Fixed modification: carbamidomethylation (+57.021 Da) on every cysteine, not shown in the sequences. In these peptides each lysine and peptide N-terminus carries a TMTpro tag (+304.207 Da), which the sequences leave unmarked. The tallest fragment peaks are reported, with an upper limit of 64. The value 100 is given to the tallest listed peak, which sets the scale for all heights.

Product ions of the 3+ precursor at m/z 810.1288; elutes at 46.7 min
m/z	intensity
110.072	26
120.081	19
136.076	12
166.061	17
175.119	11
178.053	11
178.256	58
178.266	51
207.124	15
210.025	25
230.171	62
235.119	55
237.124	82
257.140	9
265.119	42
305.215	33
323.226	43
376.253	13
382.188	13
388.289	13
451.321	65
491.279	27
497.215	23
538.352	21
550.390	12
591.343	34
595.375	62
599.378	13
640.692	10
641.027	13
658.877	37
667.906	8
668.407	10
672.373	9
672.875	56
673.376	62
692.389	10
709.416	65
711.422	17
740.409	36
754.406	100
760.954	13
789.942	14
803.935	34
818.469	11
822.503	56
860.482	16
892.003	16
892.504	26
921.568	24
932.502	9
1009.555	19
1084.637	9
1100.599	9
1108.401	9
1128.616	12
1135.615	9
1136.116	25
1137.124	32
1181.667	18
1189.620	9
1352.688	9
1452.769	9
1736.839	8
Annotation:
- imm. Y, 136.076
- cleaved tag, 305.215
- b1, 376.253
- y1, 451.321
- b2, 491.279
- y2, 538.352
- b6++, 591.343
- y3, 595.375
- y9-H2O++, 672.373
- b7++, 672.875
- b7++ 13C, 673.376
- y4-NH3, 692.389
- y4, 709.416
- b8++, 754.406
- b9++, 803.935
- y5, 822.503
- b10++, 860.482
- y6, 921.568
- y7, 1084.637
- b6, 1181.667
Proposed peptide: ADKSGNYYVLNGSK
How sure: 0.99
PTMs: only the fixed ones; Elemental formula: C90[13C]21H177N21[15N]6O32; Monoisotopic mass: 2427.3580 Da; Precursor mass error: +2.7 ppm; Explained intensity: 43%; Bond coverage: 10 of 13; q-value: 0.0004; Protein's organism: Mus musculus; Precursor neutral mass: 2427.365 Da; Order not shown by the fragments: K3-N6

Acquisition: The sample originates from Mus musculus. Recorded for this sample: material: heart. Digested with trypsin. For these measurements the instrument was Orbitrap Fusion Lumos and fragmentation was done by HCD.